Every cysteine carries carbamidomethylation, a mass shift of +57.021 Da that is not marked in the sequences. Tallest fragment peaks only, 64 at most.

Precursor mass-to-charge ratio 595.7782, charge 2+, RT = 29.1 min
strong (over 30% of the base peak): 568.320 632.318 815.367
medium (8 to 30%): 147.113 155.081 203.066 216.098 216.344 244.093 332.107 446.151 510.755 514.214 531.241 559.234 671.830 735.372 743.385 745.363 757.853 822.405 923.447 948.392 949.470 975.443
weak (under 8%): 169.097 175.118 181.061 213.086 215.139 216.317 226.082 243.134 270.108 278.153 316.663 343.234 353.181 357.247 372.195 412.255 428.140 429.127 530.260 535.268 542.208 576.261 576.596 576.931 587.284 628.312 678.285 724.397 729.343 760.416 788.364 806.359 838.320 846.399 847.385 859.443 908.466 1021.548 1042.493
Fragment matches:
175.118	y1
203.066	b2
316.663	y6++
332.107	b3
428.140	b4-H2O
429.127	b4-NH3
446.151	b4
531.241	a5
535.268	y5
542.208	b5-NH3
559.234	b5
568.320	y6-CH4SO
632.318	y6
859.443	y8
Best candidate: SDENIPGGVM(ox)R (prob. 99%)
Mods: oxidation on M10
Elemental formula: C47H79N15O19S
Calculated monoisotopic mass: 1189.5397 Da
Precursor mass error: +1.8 ppm
Matched intensity: 36%
Bond coverage: 6 of 10
Precursor neutral mass: 1189.542 Da
Stretches of unproven order: S1-D2, G7-M10

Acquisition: The analysed material came from Bos taurus. Conditions of this sample: material: testes parenchyma. Cleavage enzyme: trypsin. Fragmentation was carried out by HCD, with Q Exactive as the instrument.